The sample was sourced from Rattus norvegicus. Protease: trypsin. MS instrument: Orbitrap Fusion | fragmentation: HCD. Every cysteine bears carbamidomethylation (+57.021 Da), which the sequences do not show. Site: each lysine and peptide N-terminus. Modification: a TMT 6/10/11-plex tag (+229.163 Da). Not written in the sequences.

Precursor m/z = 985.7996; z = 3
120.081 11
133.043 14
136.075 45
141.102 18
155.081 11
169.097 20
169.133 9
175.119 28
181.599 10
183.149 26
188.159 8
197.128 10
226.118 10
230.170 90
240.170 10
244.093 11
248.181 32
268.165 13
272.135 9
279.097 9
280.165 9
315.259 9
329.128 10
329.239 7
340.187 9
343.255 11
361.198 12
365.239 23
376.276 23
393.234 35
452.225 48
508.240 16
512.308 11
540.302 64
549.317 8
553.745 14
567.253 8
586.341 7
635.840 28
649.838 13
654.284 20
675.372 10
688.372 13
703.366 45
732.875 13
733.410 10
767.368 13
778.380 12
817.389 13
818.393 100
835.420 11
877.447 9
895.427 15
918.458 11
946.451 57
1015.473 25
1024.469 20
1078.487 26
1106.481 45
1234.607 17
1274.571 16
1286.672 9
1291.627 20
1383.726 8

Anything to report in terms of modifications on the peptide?
No, nothing to report.

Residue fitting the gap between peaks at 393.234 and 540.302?
Subtraction gives 147.068, which matches the residue mass of phenylalanine (F) (147.068).

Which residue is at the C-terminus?
R (arginine).

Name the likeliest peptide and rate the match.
{"YFYDQCPAVAGYGPIEQLSDYNR": "confident"}

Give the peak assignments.
175.119 → y1
452.225 → y3
567.253 → y4
654.284 → y5
767.368 → y6
895.427 → y7
1024.469 → y8
1234.607 → y10
1291.627 → y11
393.234 → b1
540.302 → b2
703.366 → b3
818.393 → b4
946.451 → b5
1106.481 → b6
1274.571 → b8
272.135 → y2-NH3
365.239 → a1
512.308 → a2
675.372 → a3
918.458 → a5
1078.487 → a6
141.102 → PA-CO internal
155.081 → GP internal
169.097 → PA internal
244.093 → DQ internal
268.165 → PAV internal
279.097 → YD internal
329.128 → CPA internal
340.187 → PIE internal
120.081 → immonium F
133.043 → immonium C(cam)
136.075 → immonium Y
230.170 → cleaved tag

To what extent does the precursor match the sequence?
m/z calculated: 985.7989. Resulting error: +0.7 ppm.

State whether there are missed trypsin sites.
No missed sites.

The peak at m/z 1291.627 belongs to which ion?
You are looking at y11 at m/z 1291.627, which corresponds to the last 11 residues (GPIEQLSDYNR), charge 1+.